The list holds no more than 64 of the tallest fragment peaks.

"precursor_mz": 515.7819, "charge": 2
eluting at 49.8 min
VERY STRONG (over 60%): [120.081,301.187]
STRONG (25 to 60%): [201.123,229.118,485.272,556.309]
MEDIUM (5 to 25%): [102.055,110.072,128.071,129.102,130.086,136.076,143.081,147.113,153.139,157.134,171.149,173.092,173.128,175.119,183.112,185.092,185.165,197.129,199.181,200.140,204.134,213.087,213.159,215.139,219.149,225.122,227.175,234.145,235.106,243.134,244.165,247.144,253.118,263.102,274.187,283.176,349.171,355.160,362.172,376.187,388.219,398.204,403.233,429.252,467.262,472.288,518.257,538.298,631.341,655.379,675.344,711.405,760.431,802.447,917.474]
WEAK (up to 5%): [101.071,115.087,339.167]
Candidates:
1. LDFVAPSPGK 99%
Modifications: none | Molecular formula: C48H75N11O14 | Monoisotopic mass: 1029.5495 Da | Matched intensity: 58% | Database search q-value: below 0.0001 | Protein: U5 small nuclear ribonucleoprotein 200 kDa helicase (Brr2, Q9VUV9) | Location: 2096-2105 | Order taken from the database: none
Ions assigned: 120.081 = immonium F | 129.102 = y1-H2O | 130.086 = y1-NH3 | 147.113 = y1 | 185.092 = int PS | 201.123 = a2 | 204.134 = y2 | 219.149 = int FV-CO | 229.118 = b2 | 235.106 = int DF-CO | 247.144 = int FV | 263.102 = int DF | 283.176 = y3-H2O | 301.187 = y3 | 339.167 = int PSPG | 362.172 = int DFV | 376.187 = b3 | 388.219 = y4 | 467.262 = y5-H2O | 485.272 = y5 | 538.298 = y6-H2O | 556.309 = y6 | 655.379 = y7 | 802.447 = y8 | 917.474 = y9

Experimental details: Sample: Drosophila melanogaster. Proteins were digested with trypsin. Which instrument and fragmentation? Q Exactive and HCD.